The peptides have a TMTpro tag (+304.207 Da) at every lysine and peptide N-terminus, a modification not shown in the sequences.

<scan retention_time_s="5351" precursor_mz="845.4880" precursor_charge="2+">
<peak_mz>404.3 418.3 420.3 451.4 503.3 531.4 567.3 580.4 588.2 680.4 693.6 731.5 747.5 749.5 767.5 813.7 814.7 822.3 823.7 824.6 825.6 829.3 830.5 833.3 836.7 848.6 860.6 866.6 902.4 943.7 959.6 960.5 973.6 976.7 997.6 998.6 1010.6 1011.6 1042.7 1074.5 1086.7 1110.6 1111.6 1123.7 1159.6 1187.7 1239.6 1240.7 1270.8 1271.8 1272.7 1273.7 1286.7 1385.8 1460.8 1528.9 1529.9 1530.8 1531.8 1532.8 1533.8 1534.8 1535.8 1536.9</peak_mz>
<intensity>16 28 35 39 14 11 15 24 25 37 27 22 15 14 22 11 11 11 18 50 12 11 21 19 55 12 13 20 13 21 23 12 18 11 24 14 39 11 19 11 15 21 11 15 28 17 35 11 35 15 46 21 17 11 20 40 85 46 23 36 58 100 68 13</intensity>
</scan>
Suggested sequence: DFLSVMLEK, 0.99
PTMs: only the fixed ones; Explained intensity: 37%; Source protein: Glutathione S-transferase kappa 1 (GSTK1, Q9Y2Q3); Protein positions: 86-94; Observed mass: 1688.961 Da; Residues whose order the peaks leave open: none
Labelled peaks: b1+ 420.3 | y1+ 451.4 | b2+ 567.3 | y2+ 580.4 | b3+ 680.4 | y3+ 693.6 | b4-H2O+ 749.5 | b4+ 767.5 | y4+ 824.6 | y4+ M+1 825.6 | prec-H2O++ 836.7 | b5-H2O+ 848.6 | b5+ 866.6 | b6+ 997.6 | b6+ M+1 998.6 | y6+ 1010.6 | y6+ M+1 1011.6 | b7+ 1110.6 | b7+ M+1 1111.6 | y7+ 1123.7 | b8+ 1239.6 | b8+ M+1 1240.7 | y8+ 1270.8 | y8+ M+1 1271.8

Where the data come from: Sample: Homo sapiens. The proteins underwent trypsin digestion. Fragmentation: CID; instrument: Orbitrap Fusion Lumos. Fragment m/z values are accurate only to about 0.5.